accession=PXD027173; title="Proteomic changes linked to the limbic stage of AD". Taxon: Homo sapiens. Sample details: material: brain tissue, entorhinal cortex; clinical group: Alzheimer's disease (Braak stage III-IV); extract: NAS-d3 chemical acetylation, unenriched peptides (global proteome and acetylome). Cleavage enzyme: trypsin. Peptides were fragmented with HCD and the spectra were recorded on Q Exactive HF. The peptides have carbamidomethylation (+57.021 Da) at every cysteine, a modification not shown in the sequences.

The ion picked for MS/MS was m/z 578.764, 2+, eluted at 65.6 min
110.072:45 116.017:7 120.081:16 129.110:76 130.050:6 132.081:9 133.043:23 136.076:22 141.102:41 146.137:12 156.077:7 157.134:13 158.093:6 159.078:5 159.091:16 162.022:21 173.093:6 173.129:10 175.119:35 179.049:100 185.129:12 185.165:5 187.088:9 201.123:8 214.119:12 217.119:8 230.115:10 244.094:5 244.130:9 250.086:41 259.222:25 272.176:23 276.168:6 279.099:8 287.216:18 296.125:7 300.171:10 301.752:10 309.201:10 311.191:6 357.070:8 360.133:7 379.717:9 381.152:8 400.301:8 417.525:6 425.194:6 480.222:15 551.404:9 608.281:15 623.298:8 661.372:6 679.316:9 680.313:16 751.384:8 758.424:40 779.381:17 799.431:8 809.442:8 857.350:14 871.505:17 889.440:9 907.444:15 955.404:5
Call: LWADHGVQAC (secure, 99%)
Mods: only the fixed ones; Elemental formula: C50H73N15O15S; Monoisotopic mass: 1155.5131 Da; Share of listed intensity explained: 36%; From protein: Guanine nucleotide-binding protein G(i) subunit alpha-2 (GNAI2, P04899); Species: Homo sapiens; Observed mass: 1155.513 Da; Peptide ends: one end was not made by the enzyme
Peak identities: 110.072 = H immonium; 133.043 = C(cam) immonium; 159.091 = W immonium; 179.049 = y1; 250.086 = y2; 272.176 = a2; 300.171 = b2; 360.133 = y3-18; 381.152 = internal-ADHG; 623.298 = b5; 680.313 = b6; 779.381 = b7; 857.350 = y8; 889.440 = b8-18; 907.444 = b8